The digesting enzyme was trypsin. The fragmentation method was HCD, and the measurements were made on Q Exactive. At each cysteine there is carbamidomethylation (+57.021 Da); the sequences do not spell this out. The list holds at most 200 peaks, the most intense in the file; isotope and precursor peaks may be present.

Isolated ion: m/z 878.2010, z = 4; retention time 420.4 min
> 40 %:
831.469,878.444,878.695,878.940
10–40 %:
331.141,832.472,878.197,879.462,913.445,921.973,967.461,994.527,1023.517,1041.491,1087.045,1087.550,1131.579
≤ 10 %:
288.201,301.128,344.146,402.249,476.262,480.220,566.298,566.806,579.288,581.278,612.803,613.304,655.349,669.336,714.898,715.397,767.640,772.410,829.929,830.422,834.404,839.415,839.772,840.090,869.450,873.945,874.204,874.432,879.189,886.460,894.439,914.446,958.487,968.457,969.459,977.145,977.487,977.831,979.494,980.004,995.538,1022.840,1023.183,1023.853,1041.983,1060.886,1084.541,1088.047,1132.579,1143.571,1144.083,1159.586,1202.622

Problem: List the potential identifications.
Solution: ACVIHGSELKEISQDALDDILAHYPEIVFAR, 99%

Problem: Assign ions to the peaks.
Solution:
* 831.469 = y7
* 994.527 = y8
* 1131.579 = y9
* 566.298 = y9++
* 1202.622 = y10
* 714.898 = y12++
* 772.410 = y13++
* 829.929 = y14++
* 886.460 = y15++
* 921.973 = y16++
* 979.494 = y17++
* 1087.045 = y19++
* 1143.571 = y20++
* 977.145 = y26+++
* 1022.840 = y27+++
* 331.141 = b3
* 581.278 = b5
* 967.461 = b9
* 612.803 = b11++
* 669.336 = b12++
* 834.404 = b15++
* 1041.491 = b19++
* 839.415 = b23+++
* 873.945 = precursor-NH3++++
* 878.197 = precursor++++
* 301.128 = internal-HY
* 613.304 = b11++ M+1
* 715.397 = y12++ M+1
* 832.472 = y7 M+1
* 874.204 = precursor-NH3++++ M+1
* 878.444 = precursor++++ M+1
* 878.695 = precursor++++ M+2
* 878.940 = precursor++++ M+3
* 968.457 = b9 M+1
* 969.459 = b9 M+2
* 977.487 = y26+++ M+1
* 980.004 = y17++ M+1
* 995.538 = y8 M+1
* 1023.183 = y27+++ M+1
* 1023.517 = y27+++ M+2
* 1023.853 = y27+++ M+3
* 1087.550 = y19++ M+1
* 1088.047 = y19++ M+2
* 1132.579 = y9 M+1

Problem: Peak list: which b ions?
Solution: b3, b5, b9, b11, b12, b15, b19 and b23.

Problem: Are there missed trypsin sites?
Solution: The number of missed sites is 1: after K10.

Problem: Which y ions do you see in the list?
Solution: y7, y8, y9, y10, y12, y13, y14, y15, y16, y17, y19, y20, y26 and y27.

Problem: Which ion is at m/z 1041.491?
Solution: The peak at m/z 1041.491 is b19++: the first 19 residues (ACVIHGSELKEISQDALDD), charge 2+.